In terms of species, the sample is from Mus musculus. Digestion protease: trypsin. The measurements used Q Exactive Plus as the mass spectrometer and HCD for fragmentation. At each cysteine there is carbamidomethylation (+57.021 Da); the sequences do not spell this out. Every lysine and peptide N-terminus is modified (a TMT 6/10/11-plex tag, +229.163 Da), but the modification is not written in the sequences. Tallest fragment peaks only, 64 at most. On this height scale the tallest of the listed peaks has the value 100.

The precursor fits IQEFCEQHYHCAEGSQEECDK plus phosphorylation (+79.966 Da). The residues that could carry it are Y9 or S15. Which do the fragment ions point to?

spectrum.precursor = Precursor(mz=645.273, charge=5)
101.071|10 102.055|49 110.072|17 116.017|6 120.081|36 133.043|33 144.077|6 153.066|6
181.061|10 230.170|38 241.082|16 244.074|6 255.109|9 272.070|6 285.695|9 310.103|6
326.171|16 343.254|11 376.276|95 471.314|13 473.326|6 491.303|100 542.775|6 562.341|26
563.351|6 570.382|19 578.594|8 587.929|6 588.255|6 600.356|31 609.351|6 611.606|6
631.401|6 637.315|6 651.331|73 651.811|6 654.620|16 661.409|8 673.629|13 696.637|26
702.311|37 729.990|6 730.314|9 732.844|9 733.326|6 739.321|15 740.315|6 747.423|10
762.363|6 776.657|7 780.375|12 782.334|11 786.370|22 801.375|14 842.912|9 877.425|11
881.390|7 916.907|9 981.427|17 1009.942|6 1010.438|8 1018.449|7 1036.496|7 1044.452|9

It is on S15, making the peptide IQEFCEQHYHCAEGS(ph)QEECDK. With the modification on S15 there is a fit to b13(3+) at 654.620, b10(2+) at 801.375 and b13(2+) at 981.427; with it on Y9 there is not.

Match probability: 99%
Assignments: 101.071 -> immonium Q, 102.055 -> immonium E, 110.072 -> immonium H, 120.081 -> immonium F, 133.043 -> immonium C(cam), 230.170 -> intact tag, 326.171 -> y3(2+), 343.254 -> b1, 376.276 -> y1, 471.314 -> b2, 491.303 -> y2, 587.929 -> b11(3+), 600.356 -> b3, 611.606 -> b12(3+), 651.331 -> y3, 654.620 -> b13(3+), 673.629 -> b14(3+), 732.844 -> b9(2+), 747.423 -> b4, 762.363 -> y4-H2O, 780.375 -> y4, 801.375 -> b10(2+), 881.390 -> b11(2+), 916.907 -> b12(2+), 981.427 -> b13(2+), 1009.942 -> b14(2+), 1010.438 -> b14(2+) isotope, 1036.496 -> b6, 1044.452 -> b15-H3PO4(2+)